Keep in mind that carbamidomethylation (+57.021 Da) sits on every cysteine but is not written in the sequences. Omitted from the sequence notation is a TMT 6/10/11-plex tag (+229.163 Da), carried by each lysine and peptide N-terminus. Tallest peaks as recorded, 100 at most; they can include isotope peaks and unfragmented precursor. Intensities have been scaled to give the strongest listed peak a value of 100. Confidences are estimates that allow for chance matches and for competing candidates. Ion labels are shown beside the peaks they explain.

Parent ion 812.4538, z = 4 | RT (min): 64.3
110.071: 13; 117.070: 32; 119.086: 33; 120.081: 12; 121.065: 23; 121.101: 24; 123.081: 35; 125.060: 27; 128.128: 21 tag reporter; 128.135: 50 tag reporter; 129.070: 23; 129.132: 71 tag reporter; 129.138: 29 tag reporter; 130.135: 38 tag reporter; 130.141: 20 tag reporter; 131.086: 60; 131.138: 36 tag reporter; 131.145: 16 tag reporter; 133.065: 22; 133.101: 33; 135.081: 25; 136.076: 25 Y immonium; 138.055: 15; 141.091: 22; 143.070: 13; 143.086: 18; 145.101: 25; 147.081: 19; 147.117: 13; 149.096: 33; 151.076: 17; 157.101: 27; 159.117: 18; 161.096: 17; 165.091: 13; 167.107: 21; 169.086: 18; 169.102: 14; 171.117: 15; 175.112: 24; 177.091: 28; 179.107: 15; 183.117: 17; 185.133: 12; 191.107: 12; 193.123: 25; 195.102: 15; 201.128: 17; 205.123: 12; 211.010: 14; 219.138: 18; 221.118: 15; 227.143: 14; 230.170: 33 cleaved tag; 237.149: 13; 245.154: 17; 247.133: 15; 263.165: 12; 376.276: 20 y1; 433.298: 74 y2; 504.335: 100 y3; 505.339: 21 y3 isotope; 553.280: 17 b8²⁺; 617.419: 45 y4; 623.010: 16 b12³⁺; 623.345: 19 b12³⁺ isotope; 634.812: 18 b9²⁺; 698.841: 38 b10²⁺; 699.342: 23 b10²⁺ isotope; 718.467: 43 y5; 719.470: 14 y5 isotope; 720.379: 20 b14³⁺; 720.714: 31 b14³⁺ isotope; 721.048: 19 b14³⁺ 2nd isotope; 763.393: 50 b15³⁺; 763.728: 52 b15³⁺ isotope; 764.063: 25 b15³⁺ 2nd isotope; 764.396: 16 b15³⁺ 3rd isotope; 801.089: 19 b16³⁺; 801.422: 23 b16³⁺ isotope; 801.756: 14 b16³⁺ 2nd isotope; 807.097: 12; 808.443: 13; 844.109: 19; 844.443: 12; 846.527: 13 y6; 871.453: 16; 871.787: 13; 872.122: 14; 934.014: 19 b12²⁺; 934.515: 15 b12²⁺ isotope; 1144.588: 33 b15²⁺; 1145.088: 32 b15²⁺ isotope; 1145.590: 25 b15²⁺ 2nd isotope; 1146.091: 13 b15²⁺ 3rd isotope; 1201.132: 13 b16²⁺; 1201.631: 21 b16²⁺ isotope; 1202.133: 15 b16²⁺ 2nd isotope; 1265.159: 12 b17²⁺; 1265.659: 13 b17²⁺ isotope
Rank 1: SRAEAETMYQIKYEELQTLAGK
Confidence in the match: confident
Alternative assignments: none
Theoretical neutral mass: 3245.7574 Da
Matched intensity: 54%
Bonds covered: 12 of 21
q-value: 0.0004
Source protein: Keratin, type II cytoskeletal 8 (Krt8, P11679)
Protein positions: 280-301
Taxon: Mus musculus
Observed mass: 3245.786 Da
Stretches of unproven order: S1-M8, I11-K12, Y13-E14

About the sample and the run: The sample is from Mus musculus. Sample details: strain: C57BL/6N; material: small intestine; extract: glycopeptide enriched (ZIC-HILIC); sex: 5 male and 5 female mice plus pooled reference in one TMT set. The peptides come from proteins digested with trypsin. Fragmentation was carried out by HCD, with Orbitrap Exploris 240 as the instrument.